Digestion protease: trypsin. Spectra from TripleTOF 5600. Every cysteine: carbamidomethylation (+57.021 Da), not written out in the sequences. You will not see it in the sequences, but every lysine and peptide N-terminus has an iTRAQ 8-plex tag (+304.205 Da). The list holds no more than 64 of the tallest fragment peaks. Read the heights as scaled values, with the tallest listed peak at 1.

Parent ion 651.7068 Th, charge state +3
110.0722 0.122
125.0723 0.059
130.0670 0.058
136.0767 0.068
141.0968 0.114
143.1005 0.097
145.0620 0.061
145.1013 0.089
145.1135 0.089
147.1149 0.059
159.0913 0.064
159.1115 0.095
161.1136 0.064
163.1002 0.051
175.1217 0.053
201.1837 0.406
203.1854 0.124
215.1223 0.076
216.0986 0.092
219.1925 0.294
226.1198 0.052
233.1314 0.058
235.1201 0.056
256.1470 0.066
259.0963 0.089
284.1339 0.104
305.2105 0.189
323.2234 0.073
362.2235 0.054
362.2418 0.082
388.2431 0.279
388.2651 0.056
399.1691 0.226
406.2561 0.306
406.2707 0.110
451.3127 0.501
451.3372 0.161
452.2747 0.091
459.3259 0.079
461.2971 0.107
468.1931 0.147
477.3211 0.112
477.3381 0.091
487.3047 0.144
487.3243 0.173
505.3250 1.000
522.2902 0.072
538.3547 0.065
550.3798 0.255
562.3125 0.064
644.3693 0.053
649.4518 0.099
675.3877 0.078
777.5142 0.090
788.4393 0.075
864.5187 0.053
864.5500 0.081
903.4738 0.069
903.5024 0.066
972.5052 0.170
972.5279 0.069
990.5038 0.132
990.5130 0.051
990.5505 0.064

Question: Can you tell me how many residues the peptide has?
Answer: 13 residues.

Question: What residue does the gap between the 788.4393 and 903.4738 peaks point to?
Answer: Observed difference: 115.0345. Matching residue: asparagine (N) with deamidation. Residue mass: 115.0269.

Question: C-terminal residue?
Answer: K, that is, lysine.

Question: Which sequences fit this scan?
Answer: TVPWN(deam)SVSGAVVK
Probability correct: 0.95
Also possible: none found

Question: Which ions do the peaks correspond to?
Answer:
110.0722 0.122 [none]
125.0723 0.059 [none]
130.0670 0.058 [none]
136.0767 0.068 [none]
141.0968 0.114 [none]
143.1005 0.097 [none]
145.0620 0.061 [none]
145.1013 0.089 [none]
145.1135 0.089 [none]
147.1149 0.059 [none]
159.0913 0.064 [imm. W]
159.1115 0.095 [none]
161.1136 0.064 [none]
163.1002 0.051 [none]
175.1217 0.053 [none]
201.1837 0.406 [none]
203.1854 0.124 [none]
215.1223 0.076 [none]
216.0986 0.092 [none]
219.1925 0.294 [none]
226.1198 0.052 [none]
233.1314 0.058 [none]
235.1201 0.056 [none]
256.1470 0.066 [none]
259.0963 0.089 [none]
284.1339 0.104 [none]
305.2105 0.189 [tag ion]
323.2234 0.073 [none]
362.2235 0.054 [none]
362.2418 0.082 [none]
388.2431 0.279 [none]
388.2651 0.056 [none]
399.1691 0.226 [none]
406.2561 0.306 [b1]
406.2707 0.110 [none]
451.3127 0.501 [y1]
451.3372 0.161 [none]
452.2747 0.091 [none]
459.3259 0.079 [none]
461.2971 0.107 [none]
468.1931 0.147 [none]
477.3211 0.112 [none]
477.3381 0.091 [a2]
487.3047 0.144 [none]
487.3243 0.173 [b2-H2O]
505.3250 1.000 [b2]
522.2902 0.072 [none]
538.3547 0.065 [none]
550.3798 0.255 [y2]
562.3125 0.064 [none]
644.3693 0.053 [none]
649.4518 0.099 [y3]
675.3877 0.078 [none]
777.5142 0.090 [y5]
788.4393 0.075 [b4]
864.5187 0.053 [none]
864.5500 0.081 [y6]
903.4738 0.069 [b5]
903.5024 0.066 [none]
972.5052 0.170 [b6-H2O]
972.5279 0.069 [none]
990.5038 0.132 [none]
990.5130 0.051 [b6]
990.5505 0.064 [none]

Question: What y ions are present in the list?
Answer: y1, y2, y3, y5 and y6.

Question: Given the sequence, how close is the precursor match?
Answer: The mass error is -10.6 ppm, as the calculated m/z is 651.7137.

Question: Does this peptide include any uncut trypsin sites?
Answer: Zero missed sites.

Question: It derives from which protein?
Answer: Galactose-binding lectin (P02872), residues 173 to 185; number of other genes with the same peptide: 5.